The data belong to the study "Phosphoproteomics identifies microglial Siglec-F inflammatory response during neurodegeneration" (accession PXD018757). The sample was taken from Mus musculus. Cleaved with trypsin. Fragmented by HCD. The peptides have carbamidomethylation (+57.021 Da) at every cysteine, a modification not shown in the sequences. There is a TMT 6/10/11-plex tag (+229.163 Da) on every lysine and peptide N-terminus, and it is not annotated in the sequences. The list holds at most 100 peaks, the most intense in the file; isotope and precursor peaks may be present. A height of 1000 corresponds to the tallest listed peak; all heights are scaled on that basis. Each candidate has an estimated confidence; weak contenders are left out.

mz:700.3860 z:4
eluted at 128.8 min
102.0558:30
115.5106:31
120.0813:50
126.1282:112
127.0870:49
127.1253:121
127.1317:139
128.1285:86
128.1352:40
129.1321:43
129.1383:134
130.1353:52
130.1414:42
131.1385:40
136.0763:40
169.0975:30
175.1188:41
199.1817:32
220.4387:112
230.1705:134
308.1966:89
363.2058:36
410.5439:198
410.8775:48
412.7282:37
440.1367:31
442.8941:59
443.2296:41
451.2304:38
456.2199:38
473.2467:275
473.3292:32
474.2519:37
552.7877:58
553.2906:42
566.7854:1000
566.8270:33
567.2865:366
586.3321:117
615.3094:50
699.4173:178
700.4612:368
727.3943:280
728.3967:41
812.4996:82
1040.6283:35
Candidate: ERET[Phospho]PPLPPPPPAANLLLLGPSGR [good, 90%]
Chemical formula: C121[13C]4H206N32[15N]O37P
Monoisotopic mass: 2797.5095 Da
Error: +1.9 ppm
Matched intensity: 71%
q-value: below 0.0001
Precursor neutral mass: 2797.515 Da
Matched peaks: {"102.0558": "imm(E)", "126.1282": "reporter", "127.1253": "reporter", "127.1317": "reporter", "128.1285": "reporter", "128.1352": "reporter", "129.1321": "reporter", "129.1383": "reporter", "130.1353": "reporter", "130.1414": "reporter", "131.1385": "reporter", "169.0975": "int(PA)", "175.1188": "y1", "230.1705": "intact tag", "308.1966": "int(PPL)", "363.2058": "int(PPPA)", "412.7282": "b5-H3PO4++", "451.2304": "int(PPAAN)", "456.2199": "y5-NH3", "473.2467": "y5", "474.2519": "y5 13C", "566.7854": "b7++", "567.2865": "b7++ 13C", "586.3321": "y6", "615.3094": "b8++", "727.3943": "b4-H3PO4", "728.3967": "b4-H3PO4 13C", "812.4996": "y8"}